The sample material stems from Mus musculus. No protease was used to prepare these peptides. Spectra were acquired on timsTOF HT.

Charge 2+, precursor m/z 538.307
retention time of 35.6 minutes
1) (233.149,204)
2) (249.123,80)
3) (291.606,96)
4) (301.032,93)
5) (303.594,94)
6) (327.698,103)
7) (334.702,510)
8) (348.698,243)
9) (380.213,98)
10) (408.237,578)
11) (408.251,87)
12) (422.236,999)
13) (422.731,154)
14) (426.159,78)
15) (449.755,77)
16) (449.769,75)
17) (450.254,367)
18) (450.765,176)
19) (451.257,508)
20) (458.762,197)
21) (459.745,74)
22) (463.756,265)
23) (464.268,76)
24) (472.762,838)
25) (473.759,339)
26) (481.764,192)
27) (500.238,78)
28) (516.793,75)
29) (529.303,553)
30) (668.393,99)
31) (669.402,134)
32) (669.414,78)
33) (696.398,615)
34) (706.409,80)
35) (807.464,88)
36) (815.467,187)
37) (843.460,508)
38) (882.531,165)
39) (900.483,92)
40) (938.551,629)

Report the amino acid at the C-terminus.
Residue: leucine or isoleucine (L/I).

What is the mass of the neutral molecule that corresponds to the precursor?
1074.599 Da, which is the difference m/z − 1.00728 multiplied by 2.

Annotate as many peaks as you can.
{"233.149": "y2", "380.213": "y3", "938.551": "y8", "450.254": "b4", "696.398": "b6", "348.698": "b6++", "843.460": "b7", "422.236": "b7++", "472.762": "b8++", "463.756": "b8-H2O++", "815.467": "a7", "529.303": "prec-H2O++", "249.123": "int FT"}

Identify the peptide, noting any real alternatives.
HGVRFVFTL
Match confidence: 99%

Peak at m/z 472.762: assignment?
The peak at m/z 472.762 is the ion b8++, which here means the first 8 residues (HGVRFVFT), charge 2+.